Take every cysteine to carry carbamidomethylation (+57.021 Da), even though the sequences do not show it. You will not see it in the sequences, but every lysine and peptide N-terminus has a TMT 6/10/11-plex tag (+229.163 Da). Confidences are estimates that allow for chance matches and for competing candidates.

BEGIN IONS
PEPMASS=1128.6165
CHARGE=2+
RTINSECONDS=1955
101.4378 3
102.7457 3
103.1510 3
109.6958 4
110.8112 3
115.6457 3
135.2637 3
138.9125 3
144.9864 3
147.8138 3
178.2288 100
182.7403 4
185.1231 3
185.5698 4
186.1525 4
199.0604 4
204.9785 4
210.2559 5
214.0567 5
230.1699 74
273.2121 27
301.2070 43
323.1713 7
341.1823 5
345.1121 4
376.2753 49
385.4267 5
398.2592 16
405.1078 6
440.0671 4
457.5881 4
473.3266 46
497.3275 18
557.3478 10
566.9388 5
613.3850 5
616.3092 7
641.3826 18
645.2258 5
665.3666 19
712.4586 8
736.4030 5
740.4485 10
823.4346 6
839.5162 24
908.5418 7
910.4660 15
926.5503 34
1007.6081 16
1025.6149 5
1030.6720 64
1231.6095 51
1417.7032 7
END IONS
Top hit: APVGSVVSVPSHSSASSDK - 99%
Modifications: only the fixed ones | Formula: C91[13C]8H164N24[15N]2O33 | Theoretical neutral mass: 2255.2163 Da | Precursor error: +0.9 ppm | Bond coverage: 13 of 18 | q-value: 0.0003 | Residues whose order the peaks leave open: G4-S5, P10-H12, S16-D18
Peak labels:
y(1): 376.28
y(4): 665.37
y(5): 736.40
y(6): 823.43
y(7): 910.47
y(10): 1231.61
y(10)++: 616.31
y(12): 1417.70
b(1): 301.21
b(2): 398.26
b(3): 497.33
b(5): 641.38
b(6): 740.45
b(7): 839.52
b(8): 926.55
b(9): 1025.61
b(8)-H2O: 908.54
b(9)-H2O: 1007.61
a(1): 273.21
a(5): 613.39
a(6): 712.46
int(PVGS): 341.18
intact tag: 230.17

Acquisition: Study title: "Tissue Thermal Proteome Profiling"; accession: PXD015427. The sample analysed here came from Rattus norvegicus. Proteolysis: trypsin. Instrument and fragmentation method: Q Exactive, HCD.